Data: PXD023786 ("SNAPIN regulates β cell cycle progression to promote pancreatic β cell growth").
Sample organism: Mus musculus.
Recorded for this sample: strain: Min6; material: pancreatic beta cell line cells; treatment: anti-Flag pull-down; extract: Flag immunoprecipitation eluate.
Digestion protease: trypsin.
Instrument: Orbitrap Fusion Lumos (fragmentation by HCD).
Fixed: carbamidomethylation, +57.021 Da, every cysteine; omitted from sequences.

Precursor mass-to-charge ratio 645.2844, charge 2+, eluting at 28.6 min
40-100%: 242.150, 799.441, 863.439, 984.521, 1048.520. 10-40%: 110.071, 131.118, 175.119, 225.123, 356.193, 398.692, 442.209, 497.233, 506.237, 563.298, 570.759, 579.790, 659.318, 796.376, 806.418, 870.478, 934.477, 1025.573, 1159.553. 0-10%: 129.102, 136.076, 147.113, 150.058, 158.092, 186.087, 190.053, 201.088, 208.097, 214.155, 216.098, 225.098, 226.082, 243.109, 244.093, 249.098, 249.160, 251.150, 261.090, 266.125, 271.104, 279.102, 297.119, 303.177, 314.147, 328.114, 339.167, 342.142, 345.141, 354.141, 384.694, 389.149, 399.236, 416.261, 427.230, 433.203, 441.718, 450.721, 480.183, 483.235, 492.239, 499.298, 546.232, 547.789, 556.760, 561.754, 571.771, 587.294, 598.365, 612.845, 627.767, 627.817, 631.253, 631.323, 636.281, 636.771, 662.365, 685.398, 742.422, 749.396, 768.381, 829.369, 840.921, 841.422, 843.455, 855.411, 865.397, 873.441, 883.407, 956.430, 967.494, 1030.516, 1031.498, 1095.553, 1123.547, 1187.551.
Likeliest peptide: RMEELHSQEM
Chance of being right: 0.99
Not ruled out: none found
PTMs: none
Monoisotopic mass: 1288.5540 Da
Error: +0.2 ppm
Intensity explained: 19%
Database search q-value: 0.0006
From protein: Splicing factor, proline- and glutamine-rich (Sfpq, Q8VIJ6)
Protein positions: 540-549
Taxon: Mus musculus
Measured neutral mass: 1288.554 Da
Specificity: one end was not made by the enzyme
Order not fixed by the main ion series: R1-E4
Annotation: 150.058 [y1], 279.102 [y2], 631.253 [y5], 546.232 [b4], 659.318 [b5], 796.376 [b6], 398.692 [b6++], 883.407 [b7], 442.209 [b7++], 506.237 [b8++], 570.759 [b9++], 261.090 [y2-H2O], 389.149 [y3-H2O], 865.397 [b7-H2O], 433.203 [b7-H2O++], 497.233 [b8-H2O++], 561.754 [b9-H2O++], 631.323 [a5], 768.381 [a6], 855.411 [a7], 636.281 [precursor-H2O++], 636.771 [precursor-NH3++], 110.071 [Imm-H]